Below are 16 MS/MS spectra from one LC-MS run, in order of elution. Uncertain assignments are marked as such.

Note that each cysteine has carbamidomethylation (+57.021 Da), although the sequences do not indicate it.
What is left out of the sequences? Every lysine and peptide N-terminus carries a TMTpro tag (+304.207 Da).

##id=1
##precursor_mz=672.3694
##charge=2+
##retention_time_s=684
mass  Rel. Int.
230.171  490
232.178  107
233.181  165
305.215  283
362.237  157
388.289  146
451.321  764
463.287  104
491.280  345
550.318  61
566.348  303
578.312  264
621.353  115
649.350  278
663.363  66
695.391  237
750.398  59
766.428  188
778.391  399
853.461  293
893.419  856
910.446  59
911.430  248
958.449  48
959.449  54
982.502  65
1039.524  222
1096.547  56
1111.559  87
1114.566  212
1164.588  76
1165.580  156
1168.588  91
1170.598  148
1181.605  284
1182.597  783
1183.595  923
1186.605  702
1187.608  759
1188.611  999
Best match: GESAEDK
Match confidence: 99%
Other possibilities: none found
Chemical formula: C44[13C]14H96N10[15N]4O21 | Intensity explained: 42% | Protein: Hepatoma-derived growth factor-related protein 2 (HDGFL2, Q7Z4V5) | Protein positions: 611-617 | Organism: Homo sapiens | Measured neutral mass: 1342.724 Da
Ion assignments: 305.215 -> whole tag | 362.237 -> b1 | 451.321 -> y1 | 463.287 -> a2 | 491.280 -> b2 | 550.318 -> a3 | 566.348 -> y2 | 578.312 -> b3 | 621.353 -> a4 | 649.350 -> b4 | 663.363 -> parent-H2O 2+ | 695.391 -> y3 | 750.398 -> a5 | 766.428 -> y4 | 778.391 -> b5 | 853.461 -> y5 | 893.419 -> b6 | 982.502 -> y6

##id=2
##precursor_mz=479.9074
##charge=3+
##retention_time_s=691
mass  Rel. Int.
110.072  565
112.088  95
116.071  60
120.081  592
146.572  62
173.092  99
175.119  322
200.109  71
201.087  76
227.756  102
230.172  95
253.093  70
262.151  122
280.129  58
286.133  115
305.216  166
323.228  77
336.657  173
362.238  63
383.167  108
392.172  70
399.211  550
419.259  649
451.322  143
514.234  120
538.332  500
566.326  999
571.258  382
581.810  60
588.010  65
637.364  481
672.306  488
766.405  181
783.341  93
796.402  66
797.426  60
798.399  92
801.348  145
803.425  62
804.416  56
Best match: GGFAETGDHSR
Match confidence: 99%
Other possibilities: none found
Chemical formula: C54[13C]7H93N17[15N]2O21 | Intensity explained: 86% | Protein: G patch domain-containing protein 2 (GPATCH2, Q9NW75) | Protein positions: 45-55 | Organism: Homo sapiens | Measured neutral mass: 1436.700 Da
Ion assignments: 110.072 -> Imm-H | 112.088 -> Imm-R-NH3 | 120.081 -> Imm-F | 173.092 -> internal AE-CO | 175.119 -> y1 | 200.109 -> y3 2+ | 201.087 -> internal AE | 253.093 -> internal DH | 262.151 -> y2 | 286.133 -> y5 2+ | 305.216 -> whole tag | 336.657 -> y6 2+ | 362.238 -> b1 | 392.172 -> y7-H2O 2+ | 399.211 -> y3 | 419.259 -> b2 | 514.234 -> y4 | 538.332 -> a3 | 566.326 -> b3 | 571.258 -> y5 | 637.364 -> b4 | 672.306 -> y6 | 766.405 -> b5 | 783.341 -> y7-H2O | 801.348 -> y7

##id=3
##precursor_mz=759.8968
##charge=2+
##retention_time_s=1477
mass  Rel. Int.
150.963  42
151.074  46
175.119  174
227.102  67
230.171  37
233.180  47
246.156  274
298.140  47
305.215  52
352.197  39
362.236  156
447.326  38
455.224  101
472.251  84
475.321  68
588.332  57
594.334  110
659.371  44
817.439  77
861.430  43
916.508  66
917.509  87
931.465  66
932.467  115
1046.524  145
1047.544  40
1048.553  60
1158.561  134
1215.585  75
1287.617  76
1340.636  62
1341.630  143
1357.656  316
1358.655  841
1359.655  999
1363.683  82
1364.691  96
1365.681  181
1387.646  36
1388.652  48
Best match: GPEATGVMPEAR
Match confidence: 99%
Other possibilities: none found
Chemical formula: C58[13C]7H108N16[15N]2O21S | Intensity explained: 24% | Protein: EH domain-binding protein 1-like protein 1 (EHBP1L1, Q8N3D4) | Protein positions: 439-450 | Organism: Homo sapiens | Measured neutral mass: 1517.779 Da
Ion assignments: 175.119 -> y1 | 246.156 -> y2 | 298.140 -> internal PEA | 305.215 -> whole tag | 362.236 -> b1 | 455.224 -> y4-NH3 | 472.251 -> y4 | 588.332 -> b3 | 659.371 -> b4 | 817.439 -> b6 | 916.508 -> b7 | 931.465 -> y9 | 1047.544 -> b8

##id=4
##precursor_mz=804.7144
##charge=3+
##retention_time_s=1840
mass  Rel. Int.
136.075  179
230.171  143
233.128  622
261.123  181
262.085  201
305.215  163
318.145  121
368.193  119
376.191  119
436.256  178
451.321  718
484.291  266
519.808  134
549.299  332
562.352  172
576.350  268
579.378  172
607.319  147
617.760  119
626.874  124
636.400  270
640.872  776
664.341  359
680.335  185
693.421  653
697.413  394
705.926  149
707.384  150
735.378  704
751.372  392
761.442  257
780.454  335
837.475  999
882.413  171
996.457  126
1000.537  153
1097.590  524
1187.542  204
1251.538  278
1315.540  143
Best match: MGGGGAM(+15.99)NM(+15.99)GDPYGSGGQK
Match confidence: 98%
Other possibilities: none found
Chemical formula: C86[13C]14H160N24[15N]4O34S3 | Intensity explained: 69% | Protein: Splicing factor, proline- and glutamine-rich (SFPQ, P23246) | Protein positions: 612-630 | Organism: Homo sapiens | Measured neutral mass: 2411.121 Da
Ion assignments: 136.075 -> Imm-Y | 233.128 -> internal PY-CO | 261.123 -> internal PY | 262.085 -> internal M(+15.99)N | 305.215 -> whole tag | 318.145 -> internal PYG | 436.256 -> b1 | 451.321 -> y1 | 549.299 -> y8 2+ | 562.352 -> y2-NH3 | 579.378 -> y2 | 607.319 -> b4 | 636.400 -> y3 | 664.341 -> b5 | 693.421 -> y4 | 707.384 -> a6 | 735.378 -> b6 | 780.454 -> y5 | 837.475 -> y6 | 882.413 -> b7 | 996.457 -> b8 | 1000.537 -> y7 | 1097.590 -> y8 | 1251.538 -> b11-CH4SO | 1315.540 -> b11

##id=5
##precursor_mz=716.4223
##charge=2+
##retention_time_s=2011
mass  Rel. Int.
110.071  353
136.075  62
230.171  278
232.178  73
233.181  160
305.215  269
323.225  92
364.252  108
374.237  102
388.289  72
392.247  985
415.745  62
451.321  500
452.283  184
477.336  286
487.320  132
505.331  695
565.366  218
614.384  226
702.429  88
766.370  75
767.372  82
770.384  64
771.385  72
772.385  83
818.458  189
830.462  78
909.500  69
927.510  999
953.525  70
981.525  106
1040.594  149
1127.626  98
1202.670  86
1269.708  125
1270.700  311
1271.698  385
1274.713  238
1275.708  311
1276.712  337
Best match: SLPDTYK
Match confidence: 95%
Other possibilities: none found
Chemical formula: C53[13C]14H108N10[15N]4O19 | Intensity explained: 55% | Protein: Set1/Ash2 histone methyltransferase complex subunit ASH2 (ASH2L, Q9UBL3) | Protein positions: 501-507 | Organism: Homo sapiens | Measured neutral mass: 1430.830 Da
Ion assignments: 136.075 -> Imm-Y | 305.215 -> whole tag | 364.252 -> a1 | 392.247 -> b1 | 451.321 -> y1 | 477.336 -> a2 | 487.320 -> b2-H2O | 505.331 -> b2 | 614.384 -> y2 | 818.458 -> b5 | 830.462 -> y4 | 909.500 -> y5-H2O | 927.510 -> y5 | 953.525 -> a6 | 981.525 -> b6 | 1040.594 -> y6

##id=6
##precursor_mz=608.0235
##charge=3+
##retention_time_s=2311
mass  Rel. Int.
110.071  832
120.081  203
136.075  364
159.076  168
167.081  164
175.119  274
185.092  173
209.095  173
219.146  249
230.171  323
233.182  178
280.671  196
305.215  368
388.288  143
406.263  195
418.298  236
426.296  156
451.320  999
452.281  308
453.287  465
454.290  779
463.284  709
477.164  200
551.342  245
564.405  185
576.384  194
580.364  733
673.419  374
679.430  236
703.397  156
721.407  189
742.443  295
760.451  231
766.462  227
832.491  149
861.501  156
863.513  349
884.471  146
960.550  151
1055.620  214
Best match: TGPLSAQPSVEK
Match confidence: 99%
Other possibilities: none found
Chemical formula: C68[13C]14H138N16[15N]4O25 | Intensity explained: 39% | Protein: Centromere protein U (CENPU, Q71F23) | Protein positions: 186-197 | Organism: Homo sapiens | Measured neutral mass: 1821.049 Da
Ion assignments: 305.215 -> whole tag | 406.263 -> b1 | 451.320 -> y1 | 463.284 -> b2 | 580.364 -> y2 | 673.419 -> b4 | 679.430 -> y3 | 742.443 -> b5-H2O | 760.451 -> b5 | 766.462 -> y4 | 863.513 -> y5

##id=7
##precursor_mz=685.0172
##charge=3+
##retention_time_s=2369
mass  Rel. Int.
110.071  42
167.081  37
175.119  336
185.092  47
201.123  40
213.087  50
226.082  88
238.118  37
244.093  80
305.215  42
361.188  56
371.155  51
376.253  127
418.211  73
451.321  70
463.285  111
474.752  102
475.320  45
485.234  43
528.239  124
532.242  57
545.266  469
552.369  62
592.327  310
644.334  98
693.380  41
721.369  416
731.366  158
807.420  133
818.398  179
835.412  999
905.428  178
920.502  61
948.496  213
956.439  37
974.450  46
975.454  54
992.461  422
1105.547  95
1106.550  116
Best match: ASEENLLSSSSVPSADR
Match confidence: 99%
Other possibilities: none found
Chemical formula: C78[13C]7H142N22[15N]2O34 | Intensity explained: 89% | Protein: Eukaryotic translation initiation factor 4E transporter (EIF4ENIF1, Q9NRA8) | Protein positions: 733-749 | Organism: Homo sapiens | Measured neutral mass: 2052.030 Da
Ion assignments: 167.081 -> internal PS-H2O | 175.119 -> y1 | 185.092 -> internal PS | 201.123 -> internal LS | 226.082 -> internal EN-H2O | 244.093 -> internal EN | 305.215 -> whole tag | 361.188 -> y3 | 371.155 -> internal PSAD | 376.253 -> b1 | 463.285 -> b2 | 528.239 -> y5-NH3 | 545.266 -> y5 | 592.327 -> b3 | 644.334 -> y6 | 721.369 -> b4 | 731.366 -> y7 | 807.420 -> a5 | 818.398 -> y8 | 835.412 -> b5 | 905.428 -> y9 | 920.502 -> a6 | 948.496 -> b6 | 974.450 -> y10-H2O | 975.454 -> y10-H2O M+1 | 992.461 -> y10 | 1105.547 -> y11 | 1106.550 -> y11 M+1

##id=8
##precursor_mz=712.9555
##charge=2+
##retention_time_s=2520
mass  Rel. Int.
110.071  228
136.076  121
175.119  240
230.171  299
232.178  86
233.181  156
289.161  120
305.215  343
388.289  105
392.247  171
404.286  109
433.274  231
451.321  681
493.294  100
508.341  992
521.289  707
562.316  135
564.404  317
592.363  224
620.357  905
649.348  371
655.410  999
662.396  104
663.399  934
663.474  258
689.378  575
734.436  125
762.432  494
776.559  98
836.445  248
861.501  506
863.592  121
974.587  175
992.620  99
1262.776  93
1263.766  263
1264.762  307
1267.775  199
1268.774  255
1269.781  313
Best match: QESIVLK
Match confidence: 99%
Other possibilities: none found
Chemical formula: C52[13C]14H115N11[15N]4O18 | Intensity explained: 30% | Protein: SWI/SNF-related matrix-associated actin-dependent regulator of chromatin subfamily A containing DEAD/H box 1 (SMARCAD1, Q9H4L7) | Protein positions: 252-258 | Organism: Homo sapiens | Measured neutral mass: 1423.896 Da
Ion assignments: 305.215 -> whole tag | 433.274 -> b1 | 451.321 -> y1 | 562.316 -> b2 | 564.404 -> y2 | 649.348 -> b3 | 663.474 -> y3 | 734.436 -> a4 | 762.432 -> b4 | 776.559 -> y4 | 861.501 -> b5 | 863.592 -> y5 | 974.587 -> b6

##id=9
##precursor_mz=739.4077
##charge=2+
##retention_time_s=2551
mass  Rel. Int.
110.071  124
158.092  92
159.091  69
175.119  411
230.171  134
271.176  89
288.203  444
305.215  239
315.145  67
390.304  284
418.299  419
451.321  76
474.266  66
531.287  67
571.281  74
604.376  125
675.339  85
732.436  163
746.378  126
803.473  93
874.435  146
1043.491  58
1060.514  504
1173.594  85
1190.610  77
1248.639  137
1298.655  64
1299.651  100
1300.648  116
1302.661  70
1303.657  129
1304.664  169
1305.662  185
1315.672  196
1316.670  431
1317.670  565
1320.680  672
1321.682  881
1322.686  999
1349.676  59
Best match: IWQASNGELR
Match confidence: 99%
Other possibilities: none found
Chemical formula: C59[13C]7H105N17[15N]2O19 | Intensity explained: 41% | Protein: Proteasomal ATPase-associated factor 1 (PAAF1, Q9BRP4) | Protein positions: 118-127 | Organism: Homo sapiens | Measured neutral mass: 1476.801 Da
Ion assignments: 158.092 -> y1-NH3 | 159.091 -> Imm-W | 175.119 -> y1 | 271.176 -> y2-NH3 | 288.203 -> y2 | 305.215 -> whole tag | 390.304 -> a1 | 418.299 -> b1 | 474.266 -> y4 | 571.281 -> y5-NH3 | 604.376 -> b2 | 675.339 -> y6 | 732.436 -> b3 | 746.378 -> y7 | 803.473 -> b4 | 874.435 -> y8 | 1043.491 -> y9-NH3 | 1060.514 -> y9 | 1173.594 -> b8-NH3 | 1190.610 -> b8

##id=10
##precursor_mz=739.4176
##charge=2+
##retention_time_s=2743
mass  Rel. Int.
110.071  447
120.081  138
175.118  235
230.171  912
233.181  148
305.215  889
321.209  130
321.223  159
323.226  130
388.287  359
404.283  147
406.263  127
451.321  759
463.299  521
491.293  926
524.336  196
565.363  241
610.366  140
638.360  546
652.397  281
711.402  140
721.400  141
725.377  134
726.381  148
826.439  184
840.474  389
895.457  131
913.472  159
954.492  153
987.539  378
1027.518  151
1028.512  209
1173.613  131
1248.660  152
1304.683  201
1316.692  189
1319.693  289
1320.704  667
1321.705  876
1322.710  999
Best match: WFTSSNK
Match confidence: 98%
Other possibilities: none found
Chemical formula: C56[13C]14H106N12[15N]4O18 | Intensity explained: 45% | Protein: E3 ubiquitin-protein ligase listerin (LTN1, O94822) | Protein positions: 1749-1755 | Organism: Homo sapiens | Measured neutral mass: 1476.821 Da
Ion assignments: 120.081 -> Imm-F | 305.215 -> whole tag | 451.321 -> y1 | 463.299 -> a1 | 491.293 -> b1 | 565.363 -> y2 | 610.366 -> a2 | 638.360 -> b2 | 652.397 -> y3 | 721.400 -> b3-H2O | 826.439 -> b4 | 840.474 -> y5 | 895.457 -> b5-H2O | 913.472 -> b5 | 987.539 -> y6 | 1027.518 -> b6

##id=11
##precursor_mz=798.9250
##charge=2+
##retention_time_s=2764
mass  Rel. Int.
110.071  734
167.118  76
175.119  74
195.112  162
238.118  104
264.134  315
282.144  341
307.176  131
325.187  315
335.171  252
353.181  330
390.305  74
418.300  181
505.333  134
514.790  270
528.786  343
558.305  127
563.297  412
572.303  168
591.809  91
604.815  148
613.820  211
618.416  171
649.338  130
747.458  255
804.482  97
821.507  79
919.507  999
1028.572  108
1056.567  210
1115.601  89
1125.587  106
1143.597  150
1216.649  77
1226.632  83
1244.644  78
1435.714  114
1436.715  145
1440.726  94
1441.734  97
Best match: LEEEALYAAQR
Match confidence: 60%
Other possibilities: none found
Measured neutral mass: 1595.835 Da
Ion assignments: 175.119 -> y1 | 390.305 -> a1 | 418.300 -> b1

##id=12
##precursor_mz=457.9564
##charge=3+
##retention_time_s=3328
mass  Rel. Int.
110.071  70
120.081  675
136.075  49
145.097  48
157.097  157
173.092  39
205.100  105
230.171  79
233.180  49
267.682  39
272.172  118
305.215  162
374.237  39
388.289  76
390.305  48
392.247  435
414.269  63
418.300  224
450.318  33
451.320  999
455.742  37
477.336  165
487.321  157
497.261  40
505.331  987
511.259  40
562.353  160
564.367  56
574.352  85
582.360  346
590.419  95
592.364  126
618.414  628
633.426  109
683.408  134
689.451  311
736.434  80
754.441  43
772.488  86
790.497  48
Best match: SLLATMK
Match confidence: 99%
Other possibilities: none found
Chemical formula: C49[13C]14H112N10[15N]4O16S | Intensity explained: 66% | Protein: Desmoplakin (DSP, P15924) | Protein positions: 823-829 | Organism: Homo sapiens | Measured neutral mass: 1370.847 Da
Ion assignments: 145.097 -> internal AT-CO | 173.092 -> internal AT | 305.215 -> whole tag | 392.247 -> b1 | 451.320 -> y1 | 477.336 -> a2 | 487.321 -> b2-H2O | 505.331 -> b2 | 582.360 -> y2 | 590.419 -> a3 | 618.414 -> b3 | 683.408 -> y3 | 689.451 -> b4 | 736.434 -> y4-H2O | 754.441 -> y4 | 772.488 -> b5-H2O | 790.497 -> b5

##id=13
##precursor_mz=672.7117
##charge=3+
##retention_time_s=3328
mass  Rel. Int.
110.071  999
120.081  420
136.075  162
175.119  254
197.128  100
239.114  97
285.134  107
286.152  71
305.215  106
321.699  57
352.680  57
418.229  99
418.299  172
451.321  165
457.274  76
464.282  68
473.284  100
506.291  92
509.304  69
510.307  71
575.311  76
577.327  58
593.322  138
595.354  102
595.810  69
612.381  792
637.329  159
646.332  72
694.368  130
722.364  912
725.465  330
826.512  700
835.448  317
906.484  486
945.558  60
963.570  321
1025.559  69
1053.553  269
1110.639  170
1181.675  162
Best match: GGSSEIAFHTIPVIQR
Match confidence: 99%
Other possibilities: none found
Chemical formula: C84[13C]7H147N23[15N]2O26 | Intensity explained: 88% | Protein: All-trans-retinol 13,14-reductase (RETSAT, Q6NUM9) | Protein positions: 294-309 | Organism: Homo sapiens | Measured neutral mass: 2015.113 Da
Ion assignments: 110.071 -> Imm-H | 120.081 -> Imm-F | 175.119 -> y1 | 197.128 -> internal PV | 239.114 -> internal HT | 285.134 -> internal FH | 286.152 -> y2-NH3 | 305.215 -> whole tag | 473.284 -> y8-H2O 2+ | 506.291 -> b3 | 575.311 -> b4-H2O | 593.322 -> b4 | 595.354 -> y5-NH3 | 595.810 -> b9 2+ | 612.381 -> y5 | 637.329 -> b10-H2O 2+ | 646.332 -> b10 2+ | 694.368 -> a5 | 722.364 -> b5 | 725.465 -> y6 | 826.512 -> y7 | 835.448 -> b6 | 906.484 -> b7 | 945.558 -> y8-H2O | 963.570 -> y8 | 1025.559 -> a8 | 1053.553 -> b8 | 1110.639 -> y9 | 1181.675 -> y10

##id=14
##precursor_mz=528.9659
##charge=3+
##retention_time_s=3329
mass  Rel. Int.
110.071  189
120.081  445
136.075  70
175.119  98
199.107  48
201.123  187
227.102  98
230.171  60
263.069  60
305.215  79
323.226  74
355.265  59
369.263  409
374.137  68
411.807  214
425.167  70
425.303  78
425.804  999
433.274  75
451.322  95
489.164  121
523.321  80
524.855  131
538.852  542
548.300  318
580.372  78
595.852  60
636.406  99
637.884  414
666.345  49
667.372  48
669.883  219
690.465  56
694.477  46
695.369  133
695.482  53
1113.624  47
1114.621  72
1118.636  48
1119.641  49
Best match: KLPEM(+15.99)DID
Match confidence: 90%
Other possibilities: none found
Chemical formula: C57[13C]14H119N11[15N]4O22S | Intensity explained: 40% | Protein: Heat shock 70 kDa protein 4 (HSPA4, P34932) | Protein positions: 833-840 | Organism: Homo sapiens | Measured neutral mass: 1583.876 Da
Ion assignments: 305.215 -> whole tag | 369.263 -> b1 2+ | 374.137 -> internal PEM(+15.99) | 425.804 -> b2 2+ | 489.164 -> internal PEM(+15.99)D | 538.852 -> b4 2+ | 669.883 -> b6 2+

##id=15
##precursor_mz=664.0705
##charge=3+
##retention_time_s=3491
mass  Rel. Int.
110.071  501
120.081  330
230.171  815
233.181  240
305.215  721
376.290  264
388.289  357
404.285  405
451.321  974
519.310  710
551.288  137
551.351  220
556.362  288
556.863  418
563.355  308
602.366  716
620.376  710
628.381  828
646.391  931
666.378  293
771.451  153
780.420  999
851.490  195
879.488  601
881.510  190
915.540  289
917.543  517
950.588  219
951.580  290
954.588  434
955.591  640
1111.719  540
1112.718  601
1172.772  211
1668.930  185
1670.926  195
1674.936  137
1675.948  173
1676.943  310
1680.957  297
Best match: VDFNVPMKK
Match confidence: 99%
Other possibilities: none found
Chemical formula: C73[13C]21H155N15[15N]6O22S | Intensity explained: 39% | Protein: Phosphoglycerate kinase 2 (PGK2, P07205) | Protein positions: 23-31 | Organism: Homo sapiens | Measured neutral mass: 1989.190 Da
Ion assignments: 120.081 -> Imm-F | 305.215 -> whole tag | 376.290 -> a1 | 404.285 -> b1 | 451.321 -> y1 | 519.310 -> b2 | 556.362 -> y4 2+ | 666.378 -> b3 | 780.420 -> b4 | 879.488 -> b5 | 1111.719 -> y4 | 1112.718 -> y4 M+1

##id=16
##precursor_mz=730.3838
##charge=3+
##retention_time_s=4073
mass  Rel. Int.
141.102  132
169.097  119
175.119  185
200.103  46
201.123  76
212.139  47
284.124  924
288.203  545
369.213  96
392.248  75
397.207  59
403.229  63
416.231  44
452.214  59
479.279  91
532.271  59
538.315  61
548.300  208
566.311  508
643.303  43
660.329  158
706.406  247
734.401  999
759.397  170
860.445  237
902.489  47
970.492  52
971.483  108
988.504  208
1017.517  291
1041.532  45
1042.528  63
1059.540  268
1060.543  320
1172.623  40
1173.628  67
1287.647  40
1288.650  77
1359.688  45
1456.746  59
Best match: SSSPAPADIAQTVQEDLR
Match confidence: 99%
Other possibilities: none found
Chemical formula: C86[13C]7H154N24[15N]2O34 | Intensity explained: 93% | Protein: Ras GTPase-activating protein-binding protein 1 (G3BP1, Q13283) | Protein positions: 230-247 | Organism: Homo sapiens | Measured neutral mass: 2188.130 Da
Ion assignments: 141.102 -> internal PA-CO | 169.097 -> internal PA | 175.119 -> y1 | 200.103 -> internal AQ | 201.123 -> internal TV | 284.124 -> internal PAD | 288.203 -> y2 | 392.248 -> b1 | 397.207 -> internal PADI | 403.229 -> y3 | 452.214 -> internal PAPAD | 479.279 -> b2 | 532.271 -> y4 | 538.315 -> a3 | 548.300 -> b3-H2O | 566.311 -> b3 | 643.303 -> y5-NH3 | 660.329 -> y5 | 706.406 -> a5 | 734.401 -> b5 | 759.397 -> y6 | 860.445 -> y7 | 902.489 -> b7 | 970.492 -> y8-H2O | 971.483 -> y8-NH3 | 988.504 -> y8 | 1017.517 -> b8 | 1041.532 -> y9-H2O | 1059.540 -> y9 | 1060.543 -> y9 M+1 | 1172.623 -> y10 | 1287.647 -> y11

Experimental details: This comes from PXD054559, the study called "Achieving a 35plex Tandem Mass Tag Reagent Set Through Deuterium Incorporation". Organism of origin: Homo sapiens. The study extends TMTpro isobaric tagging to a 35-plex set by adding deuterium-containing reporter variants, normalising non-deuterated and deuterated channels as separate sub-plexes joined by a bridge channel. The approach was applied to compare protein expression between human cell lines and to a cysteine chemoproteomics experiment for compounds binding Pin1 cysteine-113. Conditions of this sample: material: cells. The proteins had been digested by trypsin. Fragmentation by HCD.